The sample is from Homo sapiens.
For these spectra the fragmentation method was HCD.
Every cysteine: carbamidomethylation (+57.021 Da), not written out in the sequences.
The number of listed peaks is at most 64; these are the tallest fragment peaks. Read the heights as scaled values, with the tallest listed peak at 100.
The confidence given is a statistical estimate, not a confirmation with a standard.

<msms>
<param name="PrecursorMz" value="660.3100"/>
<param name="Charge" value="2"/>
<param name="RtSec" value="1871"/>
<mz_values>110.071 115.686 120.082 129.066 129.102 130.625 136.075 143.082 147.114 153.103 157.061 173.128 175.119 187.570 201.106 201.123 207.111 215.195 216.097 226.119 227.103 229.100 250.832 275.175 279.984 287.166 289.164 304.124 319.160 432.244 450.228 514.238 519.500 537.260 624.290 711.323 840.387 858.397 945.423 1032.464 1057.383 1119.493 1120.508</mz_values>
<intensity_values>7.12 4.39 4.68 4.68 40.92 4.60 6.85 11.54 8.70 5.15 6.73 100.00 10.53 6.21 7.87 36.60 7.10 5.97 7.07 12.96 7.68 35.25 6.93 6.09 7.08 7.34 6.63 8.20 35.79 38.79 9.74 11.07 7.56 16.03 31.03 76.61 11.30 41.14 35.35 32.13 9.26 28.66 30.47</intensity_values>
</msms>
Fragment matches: y1 +R at 175.12; y4 +SST at 450.23; y5 +S at 537.26; y6 +S at 624.29; y7 +S at 711.32; y8 +F at 858.40; y9 +S at 945.42; y10 +S at 1032.46; y11 +S at 1119.49; b2 +SL at 201.12; y8-H2O at 840.39; a2 at 173.13; imm(F) at 120.08
Shortlist:
1) SLSSSFSSSSSTR - 0.90
Chemical formula: C52H86N16O24; Calculated monoisotopic mass: 1318.6001 Da; Intensity explained: 54%; Bonds covered: 9 of 12; Organism: Homo sapiens; Precursor neutral mass: 1318.605 Da; Order taken from the database: S1-L2, S10-T12